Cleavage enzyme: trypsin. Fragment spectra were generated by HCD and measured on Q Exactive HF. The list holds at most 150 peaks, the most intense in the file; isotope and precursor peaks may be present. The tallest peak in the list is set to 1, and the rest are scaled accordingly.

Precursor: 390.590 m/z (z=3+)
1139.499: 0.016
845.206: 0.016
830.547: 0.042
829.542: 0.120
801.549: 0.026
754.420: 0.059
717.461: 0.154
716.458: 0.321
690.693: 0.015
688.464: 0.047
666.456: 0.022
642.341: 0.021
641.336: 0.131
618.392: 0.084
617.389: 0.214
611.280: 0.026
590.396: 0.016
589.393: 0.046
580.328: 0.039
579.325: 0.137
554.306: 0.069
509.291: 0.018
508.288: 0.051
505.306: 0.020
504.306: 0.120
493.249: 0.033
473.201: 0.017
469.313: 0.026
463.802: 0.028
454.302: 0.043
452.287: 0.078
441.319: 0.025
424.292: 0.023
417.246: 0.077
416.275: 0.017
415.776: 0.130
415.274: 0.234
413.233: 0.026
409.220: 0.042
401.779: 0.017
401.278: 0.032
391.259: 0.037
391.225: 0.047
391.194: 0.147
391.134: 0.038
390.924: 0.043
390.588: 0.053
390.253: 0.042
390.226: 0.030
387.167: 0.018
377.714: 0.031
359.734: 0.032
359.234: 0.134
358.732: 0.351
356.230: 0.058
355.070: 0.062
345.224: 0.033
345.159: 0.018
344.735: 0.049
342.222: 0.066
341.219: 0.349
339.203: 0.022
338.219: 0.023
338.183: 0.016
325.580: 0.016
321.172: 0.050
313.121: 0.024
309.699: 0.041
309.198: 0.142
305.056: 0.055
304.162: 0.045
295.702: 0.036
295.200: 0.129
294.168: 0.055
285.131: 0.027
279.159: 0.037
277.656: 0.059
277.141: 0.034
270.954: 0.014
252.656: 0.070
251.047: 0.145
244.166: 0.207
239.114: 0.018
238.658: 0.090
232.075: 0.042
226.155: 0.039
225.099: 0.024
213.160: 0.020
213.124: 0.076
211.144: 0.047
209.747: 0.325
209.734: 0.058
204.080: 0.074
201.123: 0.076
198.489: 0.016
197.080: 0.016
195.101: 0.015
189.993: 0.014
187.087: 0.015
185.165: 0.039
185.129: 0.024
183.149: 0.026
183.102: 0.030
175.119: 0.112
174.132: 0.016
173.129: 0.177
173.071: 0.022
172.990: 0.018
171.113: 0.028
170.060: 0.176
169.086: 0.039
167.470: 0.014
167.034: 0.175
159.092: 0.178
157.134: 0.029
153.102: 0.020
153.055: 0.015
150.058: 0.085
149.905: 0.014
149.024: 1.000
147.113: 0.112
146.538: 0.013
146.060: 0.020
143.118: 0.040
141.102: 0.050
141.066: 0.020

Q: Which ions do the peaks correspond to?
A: 147.113 -> y1, 171.113 -> y3++, 226.155 -> y2-H2O, 244.166 -> y2, 252.656 -> b4++, 277.141 -> b2-NH3, 294.168 -> b2, 309.198 -> b5++, 309.699 -> b5++ iso1, 341.219 -> y3, 342.222 -> y3 iso1, 358.732 -> b6++, 359.234 -> b6++ iso1, 359.734 -> b6++ iso2, 390.588 -> prec+++, 390.924 -> prec+++ iso1, 415.274 -> b7++, 415.776 -> b7++ iso1, 416.275 -> b7++ iso2, 454.302 -> y4, 463.802 -> b8++, 504.306 -> b4, 505.306 -> b4 iso1, 589.393 -> a5, 590.396 -> a5 iso1, 617.389 -> b5, 618.392 -> b5 iso1, 666.456 -> y6, 688.464 -> a6, 716.458 -> b6, 717.461 -> b6 iso1, 801.549 -> a7, 829.542 -> b7, 830.547 -> b7 iso1

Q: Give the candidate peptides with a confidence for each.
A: {"HRPLIVLPPK": "secure, 99%"}

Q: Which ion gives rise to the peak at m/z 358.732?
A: It is b6++ at m/z 358.732: the first 6 residues (HRPLIV), charge 2+.

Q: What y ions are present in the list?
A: y1, y2, y3, y4 and y6.

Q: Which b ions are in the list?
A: b2, b4, b5, b6, b7 and b8.

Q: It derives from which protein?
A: Insulin-like growth factor 2 (Igf2, P09535), residues 155 to 164.